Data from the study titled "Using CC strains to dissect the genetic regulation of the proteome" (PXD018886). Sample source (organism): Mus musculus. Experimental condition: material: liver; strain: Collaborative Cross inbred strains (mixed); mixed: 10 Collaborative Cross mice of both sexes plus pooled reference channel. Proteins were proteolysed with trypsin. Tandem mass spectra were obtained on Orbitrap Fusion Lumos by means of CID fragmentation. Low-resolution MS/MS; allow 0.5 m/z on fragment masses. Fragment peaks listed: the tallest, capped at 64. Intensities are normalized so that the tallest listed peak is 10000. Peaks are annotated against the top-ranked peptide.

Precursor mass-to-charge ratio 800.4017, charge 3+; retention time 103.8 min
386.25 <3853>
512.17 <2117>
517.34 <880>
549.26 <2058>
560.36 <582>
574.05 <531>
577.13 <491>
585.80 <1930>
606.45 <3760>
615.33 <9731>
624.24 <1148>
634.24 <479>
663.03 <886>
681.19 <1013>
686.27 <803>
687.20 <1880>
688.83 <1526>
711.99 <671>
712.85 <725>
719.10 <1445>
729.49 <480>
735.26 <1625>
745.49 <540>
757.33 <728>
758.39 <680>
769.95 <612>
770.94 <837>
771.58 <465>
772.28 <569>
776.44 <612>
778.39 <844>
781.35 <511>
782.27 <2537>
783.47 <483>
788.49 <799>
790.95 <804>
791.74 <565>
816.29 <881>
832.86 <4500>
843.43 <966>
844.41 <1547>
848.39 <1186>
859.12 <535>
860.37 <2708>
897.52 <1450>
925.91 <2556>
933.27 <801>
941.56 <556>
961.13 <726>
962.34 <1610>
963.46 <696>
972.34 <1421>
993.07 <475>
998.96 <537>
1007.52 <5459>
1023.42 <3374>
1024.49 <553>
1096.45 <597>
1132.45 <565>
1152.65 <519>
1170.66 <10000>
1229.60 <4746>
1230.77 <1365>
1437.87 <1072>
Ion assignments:
m/z 386.25: y3
m/z 549.26: y4
m/z 606.45: y5
m/z 735.26: y6
m/z 848.39: y7
m/z 962.34: y8
m/z 1132.45: y10
m/z 1229.60: y11
m/z 615.33: y11 2+
m/z 688.83: y12 2+
m/z 517.34: b3
m/z 745.49: b5
m/z 860.37: b6
m/z 1023.42: b7
m/z 1170.66: b8
m/z 585.80: b8 2+
m/z 634.24: b9 2+
m/z 663.03: b10 2+
m/z 1437.87: b11
m/z 776.44: b12 2+
m/z 832.86: b13 2+
m/z 897.52: b14 2+
m/z 925.91: b15 2+
m/z 1007.52: b16 2+
m/z 1152.65: b8-H2O
m/z 963.46: y8 iso1
m/z 1024.49: b7 iso1
m/z 1230.77: y11 iso1
Best hit: [+229.1629]-SVTPMDYFPGLNLEGYPNR
Estimated confidence: confident, 99%
Mods: a TMT 6/10/11-plex tag on the N-terminus; Formula: C106[13C]4H164N25[15N]O32S; Theoretical neutral mass: 2398.1830 Da; Mass error: +0.1 ppm; Intensity explained: 69%; Bonds covered: 13 of 18; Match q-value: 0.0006; Taxon: Mus musculus; Observed mass: 2398.183 Da; Specificity: one end was not made by the enzyme; Order not shown by the fragments: S1-T3, P4-M5, P17-R19